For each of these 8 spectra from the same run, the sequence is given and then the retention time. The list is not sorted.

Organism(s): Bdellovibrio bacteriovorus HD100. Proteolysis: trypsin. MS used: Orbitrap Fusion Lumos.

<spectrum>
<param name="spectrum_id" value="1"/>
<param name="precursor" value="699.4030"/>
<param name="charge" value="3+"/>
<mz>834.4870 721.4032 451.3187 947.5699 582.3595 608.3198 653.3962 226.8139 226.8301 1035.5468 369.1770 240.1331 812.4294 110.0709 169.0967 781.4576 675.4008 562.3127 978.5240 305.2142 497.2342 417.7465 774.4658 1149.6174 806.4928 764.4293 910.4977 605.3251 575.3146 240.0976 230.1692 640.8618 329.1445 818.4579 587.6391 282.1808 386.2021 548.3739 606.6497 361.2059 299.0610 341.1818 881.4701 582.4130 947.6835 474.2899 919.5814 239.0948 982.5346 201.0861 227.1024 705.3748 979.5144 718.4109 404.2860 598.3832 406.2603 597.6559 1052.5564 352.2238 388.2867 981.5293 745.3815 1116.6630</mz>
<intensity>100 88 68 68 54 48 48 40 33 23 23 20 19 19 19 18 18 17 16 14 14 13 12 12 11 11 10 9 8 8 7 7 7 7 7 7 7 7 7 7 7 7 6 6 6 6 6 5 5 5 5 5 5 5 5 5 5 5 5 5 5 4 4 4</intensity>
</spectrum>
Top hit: [TMTpro]-TSDLILPAAEQAMK[TMTpro] (high)
Interpreted peaks:
- 169.0967: internal-PA
- 201.0861: internal-AE
- 240.1331: internal-PAA
- 282.1808: internal-LPA
- 305.2142: tag ion
- 329.1445: internal-AEQ
- 369.1770: internal-PAAE
- 406.2603: b1+
- 451.3187: y1+
- 497.2342: internal-PAAEQ
- 575.3146: y8++
- 582.3595: y2+
- 608.3198: b3+
- 653.3962: y3+
- 721.4032: b4+
- 764.4293: y4-NH3+
- 781.4576: y4+
- 806.4928: a5+
- 834.4870: b5+
- 910.4977: y5+
- 919.5814: a6+
- 947.5699: b6+
- 981.5293: y6+
- 982.5346: y6+ iso1
- 1035.5468: y7-NH3+
- 1149.6174: y8+
RT (min): 78.8

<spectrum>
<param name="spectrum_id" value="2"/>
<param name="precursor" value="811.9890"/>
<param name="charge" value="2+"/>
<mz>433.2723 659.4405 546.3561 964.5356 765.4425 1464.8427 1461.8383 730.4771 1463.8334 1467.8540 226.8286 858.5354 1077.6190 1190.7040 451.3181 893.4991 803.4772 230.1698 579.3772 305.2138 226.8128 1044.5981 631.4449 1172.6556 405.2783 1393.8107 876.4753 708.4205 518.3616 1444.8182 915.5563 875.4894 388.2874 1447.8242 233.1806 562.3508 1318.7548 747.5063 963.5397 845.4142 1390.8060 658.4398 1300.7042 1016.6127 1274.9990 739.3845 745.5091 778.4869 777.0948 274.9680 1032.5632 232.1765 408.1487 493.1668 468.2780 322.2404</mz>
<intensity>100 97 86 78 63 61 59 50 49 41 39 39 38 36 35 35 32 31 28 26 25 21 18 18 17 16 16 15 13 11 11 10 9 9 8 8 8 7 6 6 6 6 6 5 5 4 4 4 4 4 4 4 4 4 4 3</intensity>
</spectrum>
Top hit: [TMTpro]-QLIAQGEQK[TMTpro] (high)
Interpreted peaks:
- 305.2138: tag ion
- 405.2783: a1+
- 433.2723: b1+
- 451.3181: y1+
- 518.3616: a2+
- 546.3561: b2+
- 562.3508: y2-NH3+
- 579.3772: y2+
- 631.4449: a3+
- 659.4405: b3+
- 708.4205: y3+
- 730.4771: b4+
- 765.4425: y4+
- 803.4772: precursor-NH3++
- 858.5354: b5+
- 875.4894: y5-H2O+
- 876.4753: y5-NH3+
- 893.4991: y5+
- 915.5563: b6+
- 964.5356: y6+
- 1044.5981: b7+
- 1077.6190: y7+
- 1172.6556: b8+
- 1190.7040: y8+
RT (min): 51.4

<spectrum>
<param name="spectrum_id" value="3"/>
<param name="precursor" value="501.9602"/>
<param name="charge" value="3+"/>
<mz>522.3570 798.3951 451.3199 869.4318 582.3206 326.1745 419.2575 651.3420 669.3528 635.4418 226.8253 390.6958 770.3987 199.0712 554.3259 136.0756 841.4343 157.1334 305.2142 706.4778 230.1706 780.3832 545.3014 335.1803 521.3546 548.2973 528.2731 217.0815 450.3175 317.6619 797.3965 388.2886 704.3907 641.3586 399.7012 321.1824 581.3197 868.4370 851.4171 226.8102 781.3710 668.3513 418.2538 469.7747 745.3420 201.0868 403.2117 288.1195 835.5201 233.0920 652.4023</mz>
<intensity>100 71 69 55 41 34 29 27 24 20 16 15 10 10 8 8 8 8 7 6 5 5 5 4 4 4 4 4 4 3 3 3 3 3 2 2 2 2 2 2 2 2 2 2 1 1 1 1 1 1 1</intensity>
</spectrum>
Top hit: [TMTpro]-NYSEALAK[TMTpro] (high)
Interpreted peaks:
- 136.0756: imm. Y
- 199.0712: internal-SE-H2O
- 201.0868: internal-EA
- 217.0815: internal-SE
- 288.1195: internal-SEA
- 305.2142: tag ion
- 419.2575: b1+
- 451.3199: y1+
- 522.3570: y2+
- 554.3259: a2+
- 582.3206: b2+
- 635.4418: y3+
- 641.3586: a3+
- 651.3420: b3-H2O+
- 669.3528: b3+
- 706.4778: y4+
- 770.3987: a4+
- 780.3832: b4-H2O+
- 781.3710: b4-NH3+
- 798.3951: b4+
- 835.5201: y5+
- 841.4343: a5+
- 851.4171: b5-H2O+
- 869.4318: b5+
RT (min): 53.9

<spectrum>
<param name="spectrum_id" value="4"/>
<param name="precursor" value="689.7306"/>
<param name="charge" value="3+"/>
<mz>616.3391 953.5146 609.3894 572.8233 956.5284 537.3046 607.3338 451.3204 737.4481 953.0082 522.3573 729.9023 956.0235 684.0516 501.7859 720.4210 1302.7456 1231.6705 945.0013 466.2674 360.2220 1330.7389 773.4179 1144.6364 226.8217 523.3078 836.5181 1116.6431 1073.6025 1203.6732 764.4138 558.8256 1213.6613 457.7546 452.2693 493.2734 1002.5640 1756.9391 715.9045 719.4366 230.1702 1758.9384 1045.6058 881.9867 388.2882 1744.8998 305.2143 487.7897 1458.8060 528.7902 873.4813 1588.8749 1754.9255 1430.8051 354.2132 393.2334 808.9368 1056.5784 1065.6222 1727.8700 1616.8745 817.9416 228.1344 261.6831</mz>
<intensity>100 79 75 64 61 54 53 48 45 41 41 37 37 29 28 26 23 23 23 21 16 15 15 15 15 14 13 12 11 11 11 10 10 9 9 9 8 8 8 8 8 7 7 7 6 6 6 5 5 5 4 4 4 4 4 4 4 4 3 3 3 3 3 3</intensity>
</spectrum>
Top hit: [TMTpro]-RLNNEAAASVQSAK[TMTpro] (high)
Interpreted peaks:
- 228.1344: internal-LN
- 261.6831: y2++
- 305.2143: tag ion
- 360.2220: y4-H2O++
- 393.2334: b4-NH3++
- 451.3204: y1+
- 457.7546: b5-NH3++
- 466.2674: b5++
- 493.2734: b6-NH3++
- 501.7859: b6++
- 522.3573: y2+
- 528.7902: b7-NH3++
- 537.3046: b7++
- 572.8233: b8++
- 607.3338: b9-H2O++
- 609.3894: y3+
- 616.3391: b9++
- 684.0516: precursor-NH3+++
- 719.4366: y4-H2O+
- 720.4210: y4-NH3+
- 729.9023: b11++
- 737.4481: y4+
- 764.4138: b12-H2O++
- 773.4179: b12++
- 808.9368: b13++
- 836.5181: y5+
- 1002.5640: b6+
- 1045.6058: a7+
- 1056.5784: b7-NH3+
- 1065.6222: y8+
- 1073.6025: b7+
- 1116.6431: a8+
- 1144.6364: b8+
- 1203.6732: a9+
- 1213.6613: b9-H2O+
- 1231.6705: b9+
- 1302.7456: a10+
- 1330.7389: b10+
- 1430.8051: a11+
- 1458.8060: b11+
- 1588.8749: y13-H2O+
- 1616.8745: b13+
RT (min): 43.6

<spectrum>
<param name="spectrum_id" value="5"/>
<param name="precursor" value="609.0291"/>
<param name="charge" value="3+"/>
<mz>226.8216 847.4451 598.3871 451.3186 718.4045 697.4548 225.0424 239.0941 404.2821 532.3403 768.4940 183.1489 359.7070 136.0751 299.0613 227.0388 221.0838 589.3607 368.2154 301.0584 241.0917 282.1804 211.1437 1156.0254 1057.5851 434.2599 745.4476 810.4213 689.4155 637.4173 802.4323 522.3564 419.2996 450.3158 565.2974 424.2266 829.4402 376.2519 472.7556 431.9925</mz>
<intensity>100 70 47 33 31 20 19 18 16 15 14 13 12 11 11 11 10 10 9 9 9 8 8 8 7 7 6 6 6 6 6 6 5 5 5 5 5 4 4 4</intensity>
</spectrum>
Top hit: [TMTpro]-VQGEEPLAVFK[TMTpro] (high)
Interpreted peaks:
- 183.1489: internal-PL-CO
- 211.1437: internal-PL
- 282.1804: internal-PLA
- 404.2821: b1+
- 451.3186: y1+
- 532.3403: b2+
- 589.3607: b3+
- 598.3871: y2+
- 697.4548: y3+
- 718.4045: b4+
- 768.4940: y4+
- 829.4402: b5-H2O+
- 847.4451: b5+
- 1057.5851: b7+
RT (min): 78.8

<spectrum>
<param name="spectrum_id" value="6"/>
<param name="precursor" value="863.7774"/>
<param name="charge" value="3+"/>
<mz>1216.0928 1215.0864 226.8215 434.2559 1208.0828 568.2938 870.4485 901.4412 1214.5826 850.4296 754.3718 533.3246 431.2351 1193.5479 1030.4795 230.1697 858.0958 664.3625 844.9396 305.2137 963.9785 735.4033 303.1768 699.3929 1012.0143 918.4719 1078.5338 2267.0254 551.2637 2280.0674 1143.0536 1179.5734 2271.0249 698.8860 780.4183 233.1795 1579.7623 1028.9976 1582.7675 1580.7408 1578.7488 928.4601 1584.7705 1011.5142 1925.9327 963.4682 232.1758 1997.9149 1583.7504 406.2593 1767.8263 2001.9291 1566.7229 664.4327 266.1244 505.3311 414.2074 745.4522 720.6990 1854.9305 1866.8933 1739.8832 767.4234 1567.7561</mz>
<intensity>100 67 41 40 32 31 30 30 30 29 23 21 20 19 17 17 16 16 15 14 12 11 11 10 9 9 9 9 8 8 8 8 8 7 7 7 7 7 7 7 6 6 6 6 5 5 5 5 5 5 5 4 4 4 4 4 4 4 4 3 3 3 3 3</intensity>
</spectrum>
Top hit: [TMTpro]-EVMADNK[TMTpro]YEFWHQQR (high)
Interpreted peaks:
- 266.1244: internal-HQ
- 303.1768: y2+
- 305.2137: tag ion
- 406.2593: a1+
- 414.2074: y3-NH3+
- 431.2351: y3+
- 434.2559: b1+
- 505.3311: a2+
- 533.3246: b2+
- 551.2637: y4-NH3+
- 568.2938: y4+
- 664.3625: b3+
- 698.8860: b7++
- 699.3929: b7++ iso1
- 735.4033: b4+
- 754.3718: y5+
- 780.4183: b8++
- 844.9396: b9++
- 850.4296: b5+
- 858.0958: precursor-NH3+++
- 870.4485: y10++
- 901.4412: y6+
- 918.4719: b10++
- 963.4682: y12++
- 1011.5142: b11++
- 1012.0143: b11++ iso1
- 1028.9976: y13++
- 1030.4795: y7+
- 1078.5338: y14++
- 1193.5479: y8+
- 1739.8832: y10+
- 1854.9305: y11+
- 1925.9327: y12+
RT (min): 62.2

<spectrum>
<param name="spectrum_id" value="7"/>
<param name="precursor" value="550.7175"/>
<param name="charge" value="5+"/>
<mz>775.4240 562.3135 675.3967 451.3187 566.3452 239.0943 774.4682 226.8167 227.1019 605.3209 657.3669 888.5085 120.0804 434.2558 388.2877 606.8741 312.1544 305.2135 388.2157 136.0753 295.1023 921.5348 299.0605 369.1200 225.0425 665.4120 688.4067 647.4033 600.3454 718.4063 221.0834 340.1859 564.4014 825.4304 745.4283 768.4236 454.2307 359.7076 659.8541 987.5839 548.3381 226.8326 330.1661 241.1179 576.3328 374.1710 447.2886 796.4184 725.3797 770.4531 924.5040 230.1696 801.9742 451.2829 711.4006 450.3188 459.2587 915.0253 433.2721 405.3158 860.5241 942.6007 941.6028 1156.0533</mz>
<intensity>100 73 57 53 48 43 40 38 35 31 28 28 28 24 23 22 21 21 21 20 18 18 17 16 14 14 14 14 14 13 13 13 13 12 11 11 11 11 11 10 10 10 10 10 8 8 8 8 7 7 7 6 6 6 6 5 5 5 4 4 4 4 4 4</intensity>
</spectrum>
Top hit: [TMTpro]-EQIVFPEINYDK[TMTpro]VDK[TMTpro] (high)
Interpreted peaks:
- 120.0804: imm. F
- 136.0753: imm. Y
- 305.2135: tag ion
- 340.1859: internal-PEI
- 374.1710: internal-FPE
- 434.2558: b1+
- 451.3187: y1+
- 454.2307: internal-PEIN
- 548.3381: y2-H2O+
- 562.3135: b2+
- 566.3452: y2+
- 606.8741: y5++
- 647.4033: a3+
- 665.4120: y3+
- 675.3967: b3+
- 688.4067: y6++
- 711.4006: internal-YDK[TMTpro]
- 745.4283: y7++
- 774.4682: b4+
- 801.9742: y8++
- 915.0253: y10++
- 921.5348: b5+
RT (min): 78.6

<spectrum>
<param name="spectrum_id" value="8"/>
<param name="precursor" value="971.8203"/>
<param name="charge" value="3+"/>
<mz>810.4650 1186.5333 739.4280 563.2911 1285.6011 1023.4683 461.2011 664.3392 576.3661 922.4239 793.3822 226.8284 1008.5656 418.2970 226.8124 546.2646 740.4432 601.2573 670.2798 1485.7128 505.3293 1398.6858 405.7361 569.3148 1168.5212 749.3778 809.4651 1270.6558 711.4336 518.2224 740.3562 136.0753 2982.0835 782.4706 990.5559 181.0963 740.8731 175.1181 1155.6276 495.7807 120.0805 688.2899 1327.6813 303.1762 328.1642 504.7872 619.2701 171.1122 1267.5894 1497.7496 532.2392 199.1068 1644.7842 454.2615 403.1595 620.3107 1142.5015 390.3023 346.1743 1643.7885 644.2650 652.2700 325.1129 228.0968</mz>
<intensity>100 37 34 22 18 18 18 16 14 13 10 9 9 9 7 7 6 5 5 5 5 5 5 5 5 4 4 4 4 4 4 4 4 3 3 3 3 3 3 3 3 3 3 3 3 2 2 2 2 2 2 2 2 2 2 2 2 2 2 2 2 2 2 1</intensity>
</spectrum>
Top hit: [TMTpro]-ISAYAPTFDGTSLVYTEETPYGAR (high)
Interpreted peaks:
- 120.0805: imm. F
- 136.0753: imm. Y
- 171.1122: internal-PT-CO
- 175.1181: y1+
- 181.0963: internal-PT-H2O
- 199.1068: internal-PT
- 303.1762: y3+
- 328.1642: internal-PTF-H2O
- 346.1743: internal-PTF
- 390.3023: a1+
- 418.2970: b1+
- 461.2011: internal-PTFD
- 505.3293: b2+
- 518.2224: internal-PTFDG
- 546.2646: y5-NH3+
- 563.2911: y5+
- 576.3661: b3+
- 619.2701: internal-PTFDGT
- 664.3392: y6+
- 711.4336: a4+
- 739.4280: b4+
- 782.4706: a5+
- 793.3822: y7+
- 810.4650: b5+
- 922.4239: y8+
- 990.5559: b7-H2O+
- 1008.5656: b7+
- 1023.4683: y9+
- 1155.6276: b8+
- 1168.5212: y10-H2O+
- 1186.5333: y10+
- 1267.5894: y11-H2O+
- 1270.6558: b9+
- 1285.6011: y11+
- 1327.6813: b10+
- 1398.6858: y12+
- 1485.7128: y13+
- 1497.7496: b12-H2O+
- 1643.7885: y15+
- 1644.7842: y15+ iso1
RT (min): 82.8